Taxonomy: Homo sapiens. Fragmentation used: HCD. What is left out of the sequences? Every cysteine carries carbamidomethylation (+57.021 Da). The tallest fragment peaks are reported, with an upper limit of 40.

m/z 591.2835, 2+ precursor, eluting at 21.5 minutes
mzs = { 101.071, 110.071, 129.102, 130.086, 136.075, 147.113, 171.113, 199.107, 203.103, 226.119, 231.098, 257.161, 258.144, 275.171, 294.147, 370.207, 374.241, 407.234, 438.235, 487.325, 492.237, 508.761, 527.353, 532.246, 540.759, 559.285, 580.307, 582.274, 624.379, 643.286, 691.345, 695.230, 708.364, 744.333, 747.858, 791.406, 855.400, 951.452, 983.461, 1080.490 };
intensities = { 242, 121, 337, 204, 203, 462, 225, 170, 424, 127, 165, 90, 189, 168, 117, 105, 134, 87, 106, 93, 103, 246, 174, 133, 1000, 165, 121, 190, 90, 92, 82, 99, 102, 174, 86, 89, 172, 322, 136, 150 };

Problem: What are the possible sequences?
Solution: TPQM[Oxidation]QAAYQK
Conf.: firm

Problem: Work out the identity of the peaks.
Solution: y9(2+) (540.759), y1 (147.113), y1-H2O (129.102), y9-CH4SO(2+) (508.761), Imm-Q (101.071), a2 (171.113), y1-NH3 (130.086), Imm-Y (136.075), parent-H2O(2+) (582.274), y2-NH3 (258.144), b7 (744.333), y7 (855.400), b2 (199.107), y2 (275.171), parent-CH4SO(2+) (559.285), y8 (983.461), y9-NH3(2+) (532.246), PQ internal (226.119), y5 (580.307), y3 (438.235), y8(2+) (492.237), y6 (708.364), PQM[Oxidation]QAA internal (643.286), y2-H2O (257.161), y7-CH4SO (791.406), y6-NH3 (691.345)